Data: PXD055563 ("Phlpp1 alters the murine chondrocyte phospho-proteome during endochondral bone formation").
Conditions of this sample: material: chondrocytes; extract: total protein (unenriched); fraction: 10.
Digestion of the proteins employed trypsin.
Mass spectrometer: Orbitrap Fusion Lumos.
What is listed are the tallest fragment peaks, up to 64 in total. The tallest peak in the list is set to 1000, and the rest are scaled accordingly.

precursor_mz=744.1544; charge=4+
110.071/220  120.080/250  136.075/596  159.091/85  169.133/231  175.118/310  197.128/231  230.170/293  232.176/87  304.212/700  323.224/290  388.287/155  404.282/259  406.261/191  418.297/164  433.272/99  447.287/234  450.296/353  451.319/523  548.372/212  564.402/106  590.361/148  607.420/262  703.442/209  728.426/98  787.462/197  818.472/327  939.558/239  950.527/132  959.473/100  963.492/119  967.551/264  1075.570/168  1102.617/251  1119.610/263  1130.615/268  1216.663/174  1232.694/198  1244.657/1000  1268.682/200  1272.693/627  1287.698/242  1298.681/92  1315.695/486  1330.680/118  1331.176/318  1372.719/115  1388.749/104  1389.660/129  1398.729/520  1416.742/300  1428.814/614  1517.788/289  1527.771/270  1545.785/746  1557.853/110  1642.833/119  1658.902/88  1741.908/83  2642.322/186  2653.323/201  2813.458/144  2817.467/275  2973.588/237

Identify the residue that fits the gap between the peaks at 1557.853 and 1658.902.
The interval measures 101.049 and matches threonine (T), residue mass 101.048.

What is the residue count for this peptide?
19 residues.

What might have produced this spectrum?
(tmtpro)-RLETYYNATEPVISFYDK(tmtpro)R [99%]

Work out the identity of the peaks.
ion	m/z
imm(F)	120.080
imm(Y)	136.075
internal PV-CO	169.133
y1	175.118
internal PV	197.128
y2++	304.212
y2	607.420
b3	703.442
b4-NH3	787.462
a5	939.558
b5-NH3	950.527
b5	967.551
a6	1102.617
y6	1119.610
b6	1130.615
a7	1216.663
y7	1232.694
b7	1244.657
a8	1287.698
b8	1315.695
a9	1388.749
b9-H2O	1398.729
b9	1416.742
y9	1428.814
a10	1517.788
b10-H2O	1527.771
b10	1545.785
y10	1557.853
b11	1642.833
y11	1658.902
b12	1741.908
precursor	2973.588

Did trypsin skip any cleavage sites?
2 missed, following R1 and K18.

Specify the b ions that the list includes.
b3, b5, b6, b7, b8, b9, b10, b11 and b12.

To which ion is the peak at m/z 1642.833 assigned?
Peak m/z 1642.833 -> b11: the first 11 residues (RLETYYNATEP), charge 1+.